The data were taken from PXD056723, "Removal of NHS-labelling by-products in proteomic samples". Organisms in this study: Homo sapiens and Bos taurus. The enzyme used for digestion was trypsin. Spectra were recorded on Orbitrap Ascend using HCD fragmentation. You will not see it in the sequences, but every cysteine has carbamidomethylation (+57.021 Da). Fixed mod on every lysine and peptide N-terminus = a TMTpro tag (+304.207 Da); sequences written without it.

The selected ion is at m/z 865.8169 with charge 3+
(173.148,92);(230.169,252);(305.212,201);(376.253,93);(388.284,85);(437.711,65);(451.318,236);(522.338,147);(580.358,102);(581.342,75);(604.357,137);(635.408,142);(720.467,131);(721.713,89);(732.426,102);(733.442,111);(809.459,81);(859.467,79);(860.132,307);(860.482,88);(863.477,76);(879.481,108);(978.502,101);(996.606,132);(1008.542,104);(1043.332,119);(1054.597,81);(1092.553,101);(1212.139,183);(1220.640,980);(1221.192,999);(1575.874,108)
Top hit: ALDQFVNFSEQKEK, firm
Matched intensity: 26% | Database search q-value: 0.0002 | Neutral mass: 2594.429 Da | Order taken from the database: L2-D3, N7-K12
Assignments: 305.21 -> intact tag, 376.25 -> b1, 451.32 -> y1, 580.36 -> y2, 604.36 -> b3, 732.43 -> b4, 809.46 -> y8²⁺, 860.13 -> p-NH3³⁺, 879.48 -> b5, 1008.54 -> b12²⁺